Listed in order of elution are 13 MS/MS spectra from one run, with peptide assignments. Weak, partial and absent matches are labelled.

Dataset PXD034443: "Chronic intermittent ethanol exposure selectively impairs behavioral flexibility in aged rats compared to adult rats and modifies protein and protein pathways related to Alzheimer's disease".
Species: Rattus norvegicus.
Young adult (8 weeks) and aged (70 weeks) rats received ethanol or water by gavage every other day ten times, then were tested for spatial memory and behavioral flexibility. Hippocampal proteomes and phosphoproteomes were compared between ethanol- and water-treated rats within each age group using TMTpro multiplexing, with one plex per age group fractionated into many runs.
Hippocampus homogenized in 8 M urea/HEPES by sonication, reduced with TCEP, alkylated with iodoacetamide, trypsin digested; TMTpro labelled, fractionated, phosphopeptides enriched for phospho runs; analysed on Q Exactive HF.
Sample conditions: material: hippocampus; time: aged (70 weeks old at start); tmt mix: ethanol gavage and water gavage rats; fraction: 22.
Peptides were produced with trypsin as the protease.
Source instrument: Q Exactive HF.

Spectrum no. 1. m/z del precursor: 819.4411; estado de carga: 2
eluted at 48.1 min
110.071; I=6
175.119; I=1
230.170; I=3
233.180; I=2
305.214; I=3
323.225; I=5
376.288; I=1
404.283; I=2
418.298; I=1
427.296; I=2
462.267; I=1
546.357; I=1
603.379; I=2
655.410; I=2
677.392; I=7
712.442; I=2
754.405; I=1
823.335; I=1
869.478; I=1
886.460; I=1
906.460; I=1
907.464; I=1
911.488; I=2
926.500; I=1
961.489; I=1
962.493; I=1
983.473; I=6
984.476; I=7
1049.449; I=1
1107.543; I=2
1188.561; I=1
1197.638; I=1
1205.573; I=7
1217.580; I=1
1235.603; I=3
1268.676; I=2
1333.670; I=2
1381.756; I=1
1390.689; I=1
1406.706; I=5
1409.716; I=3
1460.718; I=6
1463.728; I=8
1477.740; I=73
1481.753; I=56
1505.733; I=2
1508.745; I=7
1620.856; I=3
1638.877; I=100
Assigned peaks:
m/z 655.410: y3 +FGK[TMTpro]
m/z 404.283: b1 +[TMTpro]-V
m/z 603.379: b3 +QA
m/z 754.405: b4 +E[Cation:Na]
m/z 983.473: b6 +ND
m/z 1217.580: y8-17
m/z 376.288: a1
m/z 305.214: intact tag
m/z 984.476: b6+i
Proposed peptides:
1. [TMTpro]-VQAENDFGK[TMTpro] with a sodium ion in place of a proton (+21.982 Da) (unlocalised) [about even, 40%]
2. other [about even, 60%]

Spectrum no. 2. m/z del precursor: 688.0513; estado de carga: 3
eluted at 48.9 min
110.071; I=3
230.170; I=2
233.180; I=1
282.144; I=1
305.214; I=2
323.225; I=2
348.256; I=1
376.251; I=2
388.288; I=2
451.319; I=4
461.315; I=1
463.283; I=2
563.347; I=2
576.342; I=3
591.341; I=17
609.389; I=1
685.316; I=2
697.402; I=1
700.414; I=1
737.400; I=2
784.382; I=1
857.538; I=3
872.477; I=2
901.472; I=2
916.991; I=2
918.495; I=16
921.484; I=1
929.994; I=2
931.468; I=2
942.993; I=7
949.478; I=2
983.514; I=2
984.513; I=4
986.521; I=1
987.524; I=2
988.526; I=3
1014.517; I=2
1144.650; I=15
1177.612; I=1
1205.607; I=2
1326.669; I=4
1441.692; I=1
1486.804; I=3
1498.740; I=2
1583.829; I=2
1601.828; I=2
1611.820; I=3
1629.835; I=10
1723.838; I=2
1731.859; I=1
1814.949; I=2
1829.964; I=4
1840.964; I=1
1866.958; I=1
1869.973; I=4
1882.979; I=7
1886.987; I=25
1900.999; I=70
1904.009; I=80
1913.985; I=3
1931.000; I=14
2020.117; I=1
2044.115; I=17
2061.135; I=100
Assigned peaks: no ion series assigned
Proposed peptides: unassigned

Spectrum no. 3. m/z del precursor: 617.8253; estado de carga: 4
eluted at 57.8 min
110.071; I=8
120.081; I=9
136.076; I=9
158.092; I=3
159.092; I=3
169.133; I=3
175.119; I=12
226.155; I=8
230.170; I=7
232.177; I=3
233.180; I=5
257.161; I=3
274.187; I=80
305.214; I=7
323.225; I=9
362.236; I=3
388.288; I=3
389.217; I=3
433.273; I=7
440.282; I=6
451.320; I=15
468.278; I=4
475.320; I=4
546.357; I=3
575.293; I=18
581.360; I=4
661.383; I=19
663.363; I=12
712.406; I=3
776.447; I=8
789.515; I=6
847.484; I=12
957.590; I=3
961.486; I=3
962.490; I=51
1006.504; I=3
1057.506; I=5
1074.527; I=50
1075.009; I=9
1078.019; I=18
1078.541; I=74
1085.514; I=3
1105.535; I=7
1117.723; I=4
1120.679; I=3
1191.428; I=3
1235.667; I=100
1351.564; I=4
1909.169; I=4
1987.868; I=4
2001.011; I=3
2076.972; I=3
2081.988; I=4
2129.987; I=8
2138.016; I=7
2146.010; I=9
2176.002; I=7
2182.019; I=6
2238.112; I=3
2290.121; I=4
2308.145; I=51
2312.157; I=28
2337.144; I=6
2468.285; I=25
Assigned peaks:
m/z 451.320: y1 +K[TMTpro]
m/z 1117.723: y4 +AYK[TMTpro]
m/z 2001.011: y11
m/z 468.278: b1 +[TMTpro]-Y
m/z 581.360: b2 +L
m/z 712.406: b3 +M
m/z 1085.514: b6 +EED
m/z 1351.564: b8 +E[Cation:Na]D
m/z 440.282: a1
m/z 2468.285: precursor
m/z 136.076: immonium Y
m/z 305.214: intact tag
Proposed peptides:
1. [TMTpro]-YLMEEDEDAYK[TMTpro]K[TMTpro] + a sodium ion in place of a proton (+21.982 Da) (site open) [about even, 40%]
2. other [about even, 60%]

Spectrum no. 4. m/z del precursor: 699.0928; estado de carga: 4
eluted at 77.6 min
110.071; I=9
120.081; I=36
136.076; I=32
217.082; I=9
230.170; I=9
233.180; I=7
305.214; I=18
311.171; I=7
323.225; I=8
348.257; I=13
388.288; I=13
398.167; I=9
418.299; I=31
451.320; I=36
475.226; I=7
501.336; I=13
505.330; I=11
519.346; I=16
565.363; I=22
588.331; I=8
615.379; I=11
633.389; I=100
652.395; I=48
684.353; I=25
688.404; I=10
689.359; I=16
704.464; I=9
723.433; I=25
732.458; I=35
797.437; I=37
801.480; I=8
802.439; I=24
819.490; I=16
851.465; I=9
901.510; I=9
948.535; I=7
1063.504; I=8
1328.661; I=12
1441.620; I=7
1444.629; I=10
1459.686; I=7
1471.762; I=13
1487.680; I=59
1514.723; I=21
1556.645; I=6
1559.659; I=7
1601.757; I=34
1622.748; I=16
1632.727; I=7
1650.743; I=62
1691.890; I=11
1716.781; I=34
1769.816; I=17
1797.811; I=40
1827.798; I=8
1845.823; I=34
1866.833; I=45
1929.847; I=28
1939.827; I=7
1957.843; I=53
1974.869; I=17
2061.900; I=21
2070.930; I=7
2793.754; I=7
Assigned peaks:
m/z 451.320: y1 +K[TMTpro]
m/z 565.363: y2 +N
m/z 652.395: y3 +S
m/z 723.433: y4 +A
m/z 1514.723: y10
m/z 1601.757: y11 +S
m/z 1716.781: y12 +D
m/z 1845.823: y13 +E
m/z 1974.869: y14 +E
m/z 2061.900: y15 +S
m/z 418.299: b1 +[TMTpro]-I
m/z 519.346: b2 +T
m/z 633.389: b3 +N
m/z 732.458: b4 +V
m/z 819.490: b5 +S
m/z 948.535: b6 +E
m/z 1487.680: b11
m/z 1650.743: b12 +Y
m/z 1797.811: b13 +F
m/z 1957.843: b14 +C[Carbamidomethyl]
m/z 2070.930: b15 +L
m/z 501.336: b2-18
m/z 615.379: b3-18
m/z 801.480: b5-18
m/z 1632.727: b12-18
m/z 1939.827: b14-18
m/z 704.464: a4
m/z 1459.686: a11
m/z 1622.748: a12
m/z 1769.816: a13
m/z 1929.847: a14
m/z 217.082: internal-SE
m/z 120.081: immonium F
m/z 136.076: immonium Y
m/z 305.214: intact tag
Proposed peptides:
1. [TMTpro]-ITNVSEEDSGEYFC[Carbamidomethyl]LASNK[TMTpro] plus a sodium ion in place of a proton (+21.982 Da), site not determined [highly likely, 90%]
Source protein: Neurofascin (Nfasc, P97685)

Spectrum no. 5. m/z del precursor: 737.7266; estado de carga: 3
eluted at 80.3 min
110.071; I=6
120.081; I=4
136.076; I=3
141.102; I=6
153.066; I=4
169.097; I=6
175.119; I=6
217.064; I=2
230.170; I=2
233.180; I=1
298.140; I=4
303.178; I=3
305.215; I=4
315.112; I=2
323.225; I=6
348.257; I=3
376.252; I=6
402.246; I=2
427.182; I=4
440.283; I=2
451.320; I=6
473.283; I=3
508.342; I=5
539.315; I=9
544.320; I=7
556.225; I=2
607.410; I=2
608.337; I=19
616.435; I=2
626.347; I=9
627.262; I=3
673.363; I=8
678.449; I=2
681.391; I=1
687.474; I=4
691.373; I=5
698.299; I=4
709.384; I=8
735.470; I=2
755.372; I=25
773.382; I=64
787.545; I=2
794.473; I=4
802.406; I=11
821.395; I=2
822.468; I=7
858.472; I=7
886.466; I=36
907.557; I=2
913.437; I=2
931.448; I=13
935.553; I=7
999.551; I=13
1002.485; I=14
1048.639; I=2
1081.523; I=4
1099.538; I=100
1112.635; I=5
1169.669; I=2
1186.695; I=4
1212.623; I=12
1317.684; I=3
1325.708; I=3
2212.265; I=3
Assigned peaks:
m/z 175.119: y1 +R
m/z 303.178: y3 +GA
m/z 402.246: y4 +V
m/z 473.283: y5 +A
m/z 544.320: y6 +A
m/z 673.363: y7 +E
m/z 802.406: y8 +E
m/z 931.448: y9 +E
m/z 1002.485: y10 +A
m/z 1099.538: y11 +P
m/z 1212.623: y12 +L
m/z 1325.708: y13 +L
m/z 376.252: b1 +[TMTpro]-A
m/z 539.315: b2 +Y
m/z 626.347: b3 +S
m/z 773.382: b4 +M[Oxidation]
m/z 886.466: b5 +I
m/z 999.551: b6 +L
m/z 1112.635: b7 +L
m/z 913.437: y9-18
m/z 1081.523: y11-18
m/z 608.337: b3-18
m/z 709.384: b4-64
m/z 755.372: b4-18
m/z 822.468: b5-64
m/z 935.553: b6-64
m/z 1048.639: b7-64
m/z 348.257: a1
m/z 858.472: a5
m/z 141.102: internal-PA-28
m/z 169.097: internal-PA
m/z 298.140: internal-PAE
m/z 427.182: internal-PAEE
m/z 556.225: internal-PAEEE
m/z 627.262: internal-PAEEEA
m/z 136.076: immonium Y
m/z 305.215: intact tag
Proposed peptides:
1. [TMTpro]-AYSM[Oxidation]ILLPAEEEAAVGAR [almost certain, 99%]
Modifications: a TMTpro tag on the N-terminus and oxidation on M4

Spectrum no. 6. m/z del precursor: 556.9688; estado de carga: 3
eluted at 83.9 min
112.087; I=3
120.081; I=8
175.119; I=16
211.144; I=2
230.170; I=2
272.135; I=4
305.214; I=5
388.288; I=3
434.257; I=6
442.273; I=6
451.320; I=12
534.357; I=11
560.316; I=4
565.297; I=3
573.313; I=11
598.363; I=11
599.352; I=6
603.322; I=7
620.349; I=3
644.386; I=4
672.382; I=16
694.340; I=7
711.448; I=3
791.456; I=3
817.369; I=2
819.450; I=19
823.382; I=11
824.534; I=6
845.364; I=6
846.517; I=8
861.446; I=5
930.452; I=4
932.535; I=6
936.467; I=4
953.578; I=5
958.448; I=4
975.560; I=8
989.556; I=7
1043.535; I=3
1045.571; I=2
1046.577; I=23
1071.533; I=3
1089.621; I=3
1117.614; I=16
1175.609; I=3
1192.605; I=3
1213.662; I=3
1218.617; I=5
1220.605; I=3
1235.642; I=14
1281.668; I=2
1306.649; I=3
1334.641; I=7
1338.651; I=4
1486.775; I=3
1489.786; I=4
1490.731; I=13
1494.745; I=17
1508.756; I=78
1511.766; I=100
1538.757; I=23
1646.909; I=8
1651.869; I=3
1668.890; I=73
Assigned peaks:
m/z 175.119: y1 +R
m/z 598.363: y5
m/z 711.448: y6 +I
m/z 824.534: y7 +L
m/z 975.560: y8 +E[Cation:Na]
m/z 1235.642: y10 +ME
m/z 434.257: b1 +[TMTpro]-E
m/z 565.297: b2 +M
m/z 694.340: b3 +E
m/z 845.364: b4 +E[Cation:Na]
m/z 958.448: b5 +L
m/z 1071.533: b6 +I
m/z 1281.668: b8 +PL
m/z 272.135: y2-17
m/z 1218.617: y10-17
m/z 817.369: a4
m/z 930.452: a5
m/z 1043.535: a6
m/z 1668.890: precursor
m/z 112.087: immonium R-17
m/z 305.214: intact tag
Proposed peptides:
1. [TMTpro]-EMEELIPLVNR with a sodium ion in place of a proton (+21.982 Da) (unlocalised) [about even, 40%]
2. other [about even, 60%]

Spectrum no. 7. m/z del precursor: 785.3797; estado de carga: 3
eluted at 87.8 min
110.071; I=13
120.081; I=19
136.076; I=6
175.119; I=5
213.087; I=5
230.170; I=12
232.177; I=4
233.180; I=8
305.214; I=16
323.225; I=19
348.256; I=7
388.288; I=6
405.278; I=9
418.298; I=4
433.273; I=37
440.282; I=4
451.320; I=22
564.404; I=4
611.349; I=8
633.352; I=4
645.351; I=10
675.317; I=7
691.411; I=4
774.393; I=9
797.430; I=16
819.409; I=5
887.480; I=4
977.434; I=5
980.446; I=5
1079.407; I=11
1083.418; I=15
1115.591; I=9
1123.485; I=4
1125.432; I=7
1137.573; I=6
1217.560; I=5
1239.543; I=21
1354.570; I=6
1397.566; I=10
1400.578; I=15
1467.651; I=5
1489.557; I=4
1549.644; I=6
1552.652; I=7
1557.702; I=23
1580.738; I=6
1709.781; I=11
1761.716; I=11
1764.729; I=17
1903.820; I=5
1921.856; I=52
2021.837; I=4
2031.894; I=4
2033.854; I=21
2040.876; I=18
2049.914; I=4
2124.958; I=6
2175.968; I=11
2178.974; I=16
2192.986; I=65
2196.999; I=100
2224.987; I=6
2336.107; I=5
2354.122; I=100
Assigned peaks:
m/z 451.320: y1 +K[TMTpro]
m/z 611.349: y2 +C[Carbamidomethyl]
m/z 797.430: y3 +W
m/z 1239.543: y7
m/z 1354.570: y8 +D
m/z 1467.651: y9 +L
m/z 1580.738: y10 +L
m/z 1709.781: y11 +E
m/z 1921.856: y13 +PD
m/z 433.273: b1 +[TMTpro]-Q
m/z 645.351: b3 +PD
m/z 774.393: b4 +E
m/z 887.480: b5 +L
m/z 1115.591: b7 +LD
m/z 1557.702: b11
m/z 1903.820: b13 +WC[Carbamidomethyl]
m/z 405.278: a1
m/z 2354.122: precursor
m/z 305.214: intact tag
Proposed peptides:
1. [TMTpro]-QPDELLDSMSDWC[Carbamidomethyl]K[TMTpro] with a sodium ion in place of a proton (+21.982 Da) (unlocalised) [highly likely, 90%]
Source protein: Oligoribonuclease, mitochondrial (Rexo2, Q5U1X1)

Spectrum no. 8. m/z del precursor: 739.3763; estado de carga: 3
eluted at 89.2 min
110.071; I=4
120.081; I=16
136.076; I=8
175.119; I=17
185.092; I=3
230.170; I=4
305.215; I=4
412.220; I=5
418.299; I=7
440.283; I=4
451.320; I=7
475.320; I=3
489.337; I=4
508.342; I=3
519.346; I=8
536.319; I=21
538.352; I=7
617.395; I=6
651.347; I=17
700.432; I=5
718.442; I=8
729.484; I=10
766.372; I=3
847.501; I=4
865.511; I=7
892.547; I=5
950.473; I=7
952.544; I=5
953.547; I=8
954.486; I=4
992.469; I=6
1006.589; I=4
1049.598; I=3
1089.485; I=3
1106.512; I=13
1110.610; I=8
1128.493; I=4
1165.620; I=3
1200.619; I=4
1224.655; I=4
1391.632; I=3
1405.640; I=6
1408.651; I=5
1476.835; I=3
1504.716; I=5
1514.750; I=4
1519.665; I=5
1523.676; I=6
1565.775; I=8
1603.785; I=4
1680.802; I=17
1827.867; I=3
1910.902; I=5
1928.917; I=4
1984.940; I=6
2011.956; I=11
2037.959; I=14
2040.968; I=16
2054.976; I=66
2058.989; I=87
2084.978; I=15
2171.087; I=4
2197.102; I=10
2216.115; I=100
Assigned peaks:
m/z 175.119: y1 +R
m/z 536.319: y4 +FTL
m/z 651.347: y5 +D
m/z 766.372: y6 +D
m/z 992.469: y8 +PE
m/z 1106.512: y9 +N
m/z 475.320: b2 +[TMTpro]-GL
m/z 1110.610: b8
m/z 1224.655: b9 +N
m/z 1565.775: b12 +PED
m/z 1680.802: b13 +D
m/z 1827.867: b14 +F
m/z 1928.917: b15 +T
m/z 1089.485: y9-17
m/z 1910.902: b15-18
m/z 2216.115: precursor
m/z 120.081: immonium F
m/z 305.215: intact tag
Proposed peptides:
1. [TMTpro]-GLLGTLNDNPEDDFTLR and a sodium ion in place of a proton (+21.982 Da), position not fixed by the fragments [highly likely, 90%]

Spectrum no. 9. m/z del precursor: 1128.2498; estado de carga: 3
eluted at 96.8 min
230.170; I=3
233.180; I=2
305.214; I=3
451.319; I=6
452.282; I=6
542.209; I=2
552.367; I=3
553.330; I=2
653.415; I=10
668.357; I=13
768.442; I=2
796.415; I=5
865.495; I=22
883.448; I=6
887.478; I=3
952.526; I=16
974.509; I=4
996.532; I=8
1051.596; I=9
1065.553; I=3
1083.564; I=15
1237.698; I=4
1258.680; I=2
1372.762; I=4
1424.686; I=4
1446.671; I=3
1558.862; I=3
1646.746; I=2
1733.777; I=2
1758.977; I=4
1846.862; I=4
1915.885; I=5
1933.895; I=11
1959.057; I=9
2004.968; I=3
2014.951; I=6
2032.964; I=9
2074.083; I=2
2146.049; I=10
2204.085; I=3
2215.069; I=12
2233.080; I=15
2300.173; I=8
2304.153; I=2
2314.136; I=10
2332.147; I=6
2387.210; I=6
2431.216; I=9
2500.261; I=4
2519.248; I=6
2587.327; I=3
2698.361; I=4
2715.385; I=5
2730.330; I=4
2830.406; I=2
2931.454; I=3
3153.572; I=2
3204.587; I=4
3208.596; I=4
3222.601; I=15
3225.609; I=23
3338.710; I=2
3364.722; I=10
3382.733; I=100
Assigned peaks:
m/z 451.319: y1 +K[TMTpro]
m/z 552.367: y2 +T
m/z 653.415: y3 +T
m/z 768.442: y4 +D
m/z 865.495: y5 +P
m/z 952.526: y6 +S
m/z 1051.596: y7 +V
m/z 1237.698: y9 +SV
m/z 1959.057: y16
m/z 2074.083: y17 +D
m/z 2300.173: y19 +PE
m/z 2387.210: y20 +S
m/z 2587.327: y22 +SL
m/z 2715.385: y23 +Q
m/z 2830.406: y24 +D
m/z 2931.454: y25 +T
m/z 452.282: b1 +[TMTpro]-F
m/z 553.330: b2 +T
m/z 668.357: b3 +D
m/z 796.415: b4 +Q
m/z 883.448: b5 +S
m/z 996.532: b6 +L
m/z 1083.564: b7 +S
m/z 1424.686: b10 +PED
m/z 1646.746: b12 +AE[Cation:Na]
m/z 1733.777: b13 +S
m/z 1846.862: b14 +L
m/z 1933.895: b15 +S
m/z 2032.964: b16 +V
m/z 2146.049: b17 +L
m/z 2233.080: b18 +S
m/z 2332.147: b19 +V
m/z 2431.216: b20 +V
m/z 2730.330: b23 +SPD
m/z 2698.361: y23-17
m/z 1065.553: b7-18
m/z 1915.885: b15-18
m/z 2014.951: b16-18
m/z 2215.069: b18-18
m/z 2314.136: b19-18
m/z 2004.968: a16
m/z 2304.153: a19
m/z 3382.733: precursor
m/z 305.214: intact tag
Proposed peptides:
1. [TMTpro]-FTDQSLSPEDAESLSVLSVVSPDTTK[TMTpro] with a sodium ion in place of a proton (+21.982 Da) (unlocalised) [highly likely, 90%]

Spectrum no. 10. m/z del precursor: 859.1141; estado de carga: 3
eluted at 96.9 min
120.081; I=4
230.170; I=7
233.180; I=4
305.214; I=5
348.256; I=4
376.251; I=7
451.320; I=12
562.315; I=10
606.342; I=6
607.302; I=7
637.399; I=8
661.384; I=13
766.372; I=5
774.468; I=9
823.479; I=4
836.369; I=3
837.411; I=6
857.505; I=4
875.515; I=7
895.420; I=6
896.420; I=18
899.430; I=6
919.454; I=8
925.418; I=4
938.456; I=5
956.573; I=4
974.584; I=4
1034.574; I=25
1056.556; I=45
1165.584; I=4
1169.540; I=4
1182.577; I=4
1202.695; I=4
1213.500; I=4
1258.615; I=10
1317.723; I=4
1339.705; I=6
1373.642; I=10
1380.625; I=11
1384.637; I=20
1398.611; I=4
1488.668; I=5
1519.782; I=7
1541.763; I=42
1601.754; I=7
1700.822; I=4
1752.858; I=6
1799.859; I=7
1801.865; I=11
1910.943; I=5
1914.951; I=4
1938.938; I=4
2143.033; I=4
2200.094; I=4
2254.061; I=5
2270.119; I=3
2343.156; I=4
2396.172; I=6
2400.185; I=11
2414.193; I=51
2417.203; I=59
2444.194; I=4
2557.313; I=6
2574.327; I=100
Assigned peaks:
m/z 451.320: y1 +K[TMTpro]
m/z 637.399: y2 +W
m/z 823.479: y3 +W
m/z 1034.574: y5 +PN
m/z 1258.615: y7 +SD[Cation:Na]
m/z 1373.642: y8 +D
m/z 1488.668: y9 +D
m/z 1601.754: y10 +L
m/z 1700.822: y11 +V
m/z 1801.865: y12 +T
m/z 1914.951: y13 +I
m/z 2200.094: y16 +GEV
m/z 376.251: b1 +[TMTpro]-A
m/z 562.315: b3 +GE
m/z 661.384: b4 +V
m/z 774.468: b5 +I
m/z 875.515: b6 +T
m/z 974.584: b7 +V
m/z 1202.695: b9 +LD
m/z 1317.723: b10 +D
m/z 1541.763: b12 +SD[Cation:Na]
m/z 1752.858: b14 +PN
m/z 1938.938: b15 +W
m/z 857.505: b6-18
m/z 956.573: b7-18
m/z 348.256: a1
m/z 1910.943: a15
m/z 305.214: intact tag
Proposed peptides:
1. [TMTpro]-AGEVITVLDDSDPNWWK[TMTpro], carrying a sodium ion in place of a proton (+21.982 Da) at an undetermined site [highly likely, 90%]
Source protein: RCG55706 (Stam, A0A0G2K9W6)

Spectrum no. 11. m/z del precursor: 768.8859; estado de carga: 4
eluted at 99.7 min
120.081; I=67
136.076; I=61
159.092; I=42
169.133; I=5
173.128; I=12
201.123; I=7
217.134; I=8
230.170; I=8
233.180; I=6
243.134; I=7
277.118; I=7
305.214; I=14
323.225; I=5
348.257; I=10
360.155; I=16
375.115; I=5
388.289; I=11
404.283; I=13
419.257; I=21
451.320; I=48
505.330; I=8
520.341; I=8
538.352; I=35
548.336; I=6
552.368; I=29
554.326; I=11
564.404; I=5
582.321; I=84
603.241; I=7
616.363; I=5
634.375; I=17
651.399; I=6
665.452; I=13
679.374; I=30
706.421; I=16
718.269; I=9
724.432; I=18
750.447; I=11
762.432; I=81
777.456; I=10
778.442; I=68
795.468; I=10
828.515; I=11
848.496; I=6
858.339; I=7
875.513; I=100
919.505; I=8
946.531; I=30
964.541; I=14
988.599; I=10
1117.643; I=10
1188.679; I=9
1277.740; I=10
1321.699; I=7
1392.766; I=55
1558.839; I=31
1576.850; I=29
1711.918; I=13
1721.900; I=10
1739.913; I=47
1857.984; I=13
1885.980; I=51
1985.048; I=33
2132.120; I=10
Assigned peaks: no ion series assigned
Proposed peptides: no confident match

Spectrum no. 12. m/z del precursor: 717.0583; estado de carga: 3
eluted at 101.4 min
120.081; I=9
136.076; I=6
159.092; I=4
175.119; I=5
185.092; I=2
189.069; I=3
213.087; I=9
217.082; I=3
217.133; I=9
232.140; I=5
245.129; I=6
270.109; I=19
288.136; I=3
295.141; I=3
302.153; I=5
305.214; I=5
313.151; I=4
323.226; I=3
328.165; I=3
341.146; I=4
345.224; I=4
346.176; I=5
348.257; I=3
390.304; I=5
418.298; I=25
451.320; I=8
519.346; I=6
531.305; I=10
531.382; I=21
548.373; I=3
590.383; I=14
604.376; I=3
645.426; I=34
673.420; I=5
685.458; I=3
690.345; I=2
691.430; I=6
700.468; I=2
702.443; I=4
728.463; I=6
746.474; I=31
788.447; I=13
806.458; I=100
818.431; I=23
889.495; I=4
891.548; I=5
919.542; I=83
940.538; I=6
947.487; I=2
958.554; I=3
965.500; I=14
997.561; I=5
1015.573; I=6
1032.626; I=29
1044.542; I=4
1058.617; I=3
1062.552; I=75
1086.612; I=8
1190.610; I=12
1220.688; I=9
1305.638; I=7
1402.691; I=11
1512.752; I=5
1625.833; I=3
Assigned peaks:
m/z 175.119: y1 +R
m/z 232.140: y2 +G
m/z 345.224: y3 +I
m/z 531.305: y4 +W
m/z 818.431: y6 +TW
m/z 965.500: y7 +F
m/z 1062.552: y8 +P
m/z 1190.610: y10 +GA
m/z 1305.638: y11 +D
m/z 1402.691: y12 +P
m/z 418.298: b1 +[TMTpro]-L
m/z 531.382: b2 +L
m/z 645.426: b3 +N
m/z 746.474: b4 +T
m/z 958.554: b6 +PD
m/z 1015.573: b7 +G
m/z 1086.612: b8 +A
m/z 947.487: y7-18
m/z 1044.542: y8-18
m/z 728.463: b4-18
m/z 940.538: b6-18
m/z 997.561: b7-18
m/z 390.304: a1
m/z 1058.617: a8
m/z 185.092: internal-PD-28
m/z 213.087: internal-PD
m/z 217.133: internal-PF-28
m/z 245.129: internal-PF
m/z 270.109: internal-PDG
m/z 288.136: internal-TW
m/z 295.141: internal-NTP-18
m/z 313.151: internal-NTP
m/z 328.165: internal-PFT-18
m/z 341.146: internal-PDGA
m/z 346.176: internal-PFT
m/z 120.081: immonium F
m/z 159.092: immonium W
m/z 305.214: intact tag
Proposed peptides:
1. [TMTpro]-LLNTPDGAPFTWWIGR isolated at M+1 [almost certain, 99%]
Modifications: a TMTpro tag on the N-terminus

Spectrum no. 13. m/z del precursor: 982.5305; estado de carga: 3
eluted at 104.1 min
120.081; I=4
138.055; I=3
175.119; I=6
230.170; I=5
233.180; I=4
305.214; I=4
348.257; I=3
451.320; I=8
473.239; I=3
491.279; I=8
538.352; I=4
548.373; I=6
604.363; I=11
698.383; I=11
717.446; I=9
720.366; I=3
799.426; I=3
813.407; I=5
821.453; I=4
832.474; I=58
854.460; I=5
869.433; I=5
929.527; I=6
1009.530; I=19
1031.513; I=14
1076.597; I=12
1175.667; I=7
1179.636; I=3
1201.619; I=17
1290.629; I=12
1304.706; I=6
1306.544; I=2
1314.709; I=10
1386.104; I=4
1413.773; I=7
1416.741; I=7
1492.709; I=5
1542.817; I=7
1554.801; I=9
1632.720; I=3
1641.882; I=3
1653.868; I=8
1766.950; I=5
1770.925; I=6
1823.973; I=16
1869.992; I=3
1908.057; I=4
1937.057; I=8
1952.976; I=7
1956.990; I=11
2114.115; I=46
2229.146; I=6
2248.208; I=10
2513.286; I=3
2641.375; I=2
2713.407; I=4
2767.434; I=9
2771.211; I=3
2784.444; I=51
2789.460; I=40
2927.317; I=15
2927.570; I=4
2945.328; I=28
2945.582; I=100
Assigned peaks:
m/z 451.320: y1 +K[TMTpro]
m/z 538.352: y2 +S
m/z 698.383: y3 +C[Carbamidomethyl]
m/z 813.407: y4 +D
m/z 1009.530: y6 +PV
m/z 1179.636: y8 +GL
m/z 1542.817: y11 +E[Cation:Na]VI
m/z 1641.882: y12 +V
m/z 1770.925: y13 +E
m/z 1869.992: y14 +V
m/z 2114.115: y16 +PF
m/z 2229.146: y17 +D
m/z 491.279: b2 +[TMTpro]-GE
m/z 604.363: b3 +I
m/z 717.446: b4 +I
m/z 832.474: b5 +D
m/z 929.527: b6 +P
m/z 1076.597: b7 +F
m/z 1175.667: b8 +V
m/z 1304.706: b9 +E
m/z 1554.801: b11 +VE[Cation:Na]
m/z 1653.868: b12 +V
m/z 1766.950: b13 +I
m/z 1823.973: b14 +G
m/z 1937.057: b15 +L
m/z 2248.208: b18 +PVD
m/z 2945.582: precursor
m/z 473.239: internal-IDPF
m/z 120.081: immonium F
m/z 305.214: intact tag
Proposed peptides:
1. [TMTpro]-GEIIDPFVEVEVIGLPVDC[Carbamidomethyl]SK[TMTpro] and a sodium ion in place of a proton (+21.982 Da), position not fixed by the fragments [highly likely, 90%]
Source protein: Phosphoinositide phospholipase C (Plch2, A0A8I6GLE1)